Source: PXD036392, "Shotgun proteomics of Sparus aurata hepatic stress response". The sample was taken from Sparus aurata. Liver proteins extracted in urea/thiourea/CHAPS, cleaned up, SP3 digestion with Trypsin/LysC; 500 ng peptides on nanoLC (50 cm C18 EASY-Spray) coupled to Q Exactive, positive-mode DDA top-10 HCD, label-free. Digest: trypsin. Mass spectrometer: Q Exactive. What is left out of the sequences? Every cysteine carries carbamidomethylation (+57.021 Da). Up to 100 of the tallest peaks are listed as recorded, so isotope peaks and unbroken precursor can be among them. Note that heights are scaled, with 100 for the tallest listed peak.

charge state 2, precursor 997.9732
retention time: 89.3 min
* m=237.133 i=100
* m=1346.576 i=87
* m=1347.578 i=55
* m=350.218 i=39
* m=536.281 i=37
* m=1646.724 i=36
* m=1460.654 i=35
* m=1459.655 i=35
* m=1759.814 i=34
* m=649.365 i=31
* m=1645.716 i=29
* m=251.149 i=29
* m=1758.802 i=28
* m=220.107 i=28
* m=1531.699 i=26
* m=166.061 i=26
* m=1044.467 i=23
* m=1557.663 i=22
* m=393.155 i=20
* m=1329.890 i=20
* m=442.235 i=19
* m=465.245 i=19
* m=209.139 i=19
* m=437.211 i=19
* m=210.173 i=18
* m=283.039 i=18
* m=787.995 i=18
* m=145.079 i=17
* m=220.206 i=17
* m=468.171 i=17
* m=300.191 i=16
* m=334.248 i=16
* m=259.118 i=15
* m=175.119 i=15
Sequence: VHLDAITSDNAGNMYAFR
Confidence in the match: high
Formula: C86H131N25O28S
Theoretical neutral mass: 1993.9316 Da
Precursor mass error: +0.1 ppm
Bonds covered: 6 of 17
Precursor neutral mass: 1993.932 Da
Ion assignments:
- y1, 175.119
- a2, 209.139
- b2, 237.133
- int HL, 251.149
- b3, 350.218
- int HLDA, 437.211
- b4, 465.245
- b5, 536.281
- b6, 649.365
- y12, 1346.576
- y12 13C, 1347.578
- y13, 1459.655
- y13 13C, 1460.654
- y15, 1645.716
- y15 13C, 1646.724
- y16, 1758.802
- y16 13C, 1759.814